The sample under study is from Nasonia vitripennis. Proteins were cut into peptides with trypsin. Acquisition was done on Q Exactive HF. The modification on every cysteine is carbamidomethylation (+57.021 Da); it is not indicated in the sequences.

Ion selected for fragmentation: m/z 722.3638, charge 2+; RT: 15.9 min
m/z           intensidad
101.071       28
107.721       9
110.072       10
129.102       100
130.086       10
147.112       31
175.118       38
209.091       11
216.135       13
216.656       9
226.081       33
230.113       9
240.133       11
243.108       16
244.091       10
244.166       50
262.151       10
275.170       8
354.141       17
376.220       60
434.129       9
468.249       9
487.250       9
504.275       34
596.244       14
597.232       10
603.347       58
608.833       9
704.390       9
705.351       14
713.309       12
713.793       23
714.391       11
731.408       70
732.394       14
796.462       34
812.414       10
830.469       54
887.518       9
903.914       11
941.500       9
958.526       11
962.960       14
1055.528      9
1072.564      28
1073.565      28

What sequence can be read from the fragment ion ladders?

Neutral precursor mass: 1442.713 Da, from m/z 722.3638 at charge 2+.

y series, read from the C-terminus, beginning at water plus a proton (19.018):
y1 147.112: +128.094 = K
y2 275.170: +128.058 = Q
y3 376.220: +101.050 = T
y4 504.275: +128.055 = Q
y5 603.347: +99.072 = V
y6 731.408: +128.061 = Q
y7 830.469: +99.061 = V
y8 958.526: +128.057 = Q
y9 1072.564: +114.038 = N
Step from the final y ion to the whole peptide (MH+): 371.16 = an open gap

The b series is read from the N-terminus and starts from a proton (1.007):
b2 244.091: +243.084 = a gap, perhaps D + Q, or E + N, or G + W
b? 713.309: +469.218 = an open gap

Across the two ladders, b 244.091 to the complement of y 1072.564: 128.07 = Q

The steps fix [243.084 Da]QNQVQVQTQK, where a mass stands for residues that they leave open.

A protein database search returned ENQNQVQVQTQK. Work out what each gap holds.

The gap of 243.084 is EN, calculated 243.086.
The peptide's calculated mass is 1442.711 Da.

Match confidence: 99%
Assigned peaks: {"Q immonium": 101.071, "y1-H2O": 129.102, "y1-NH3": 130.086, "y1": 147.112, "b2-H2O": 226.081, "int. QT": 230.113, "int. NQ": 243.108, "b2": 244.091, "y2": 275.170, "b3-H2O": 354.141, "y3": 376.220, "y4-NH3": 487.250, "y4": 504.275, "b5-H2O": 596.244, "b5-NH3": 597.232, "y5": 603.347, "b6": 713.309, "y6": 731.408, "y7": 830.469, "y8-NH3": 941.500, "y8": 958.526, "y9-NH3": 1055.528, "y9": 1072.564, "y9 M+1": 1073.565}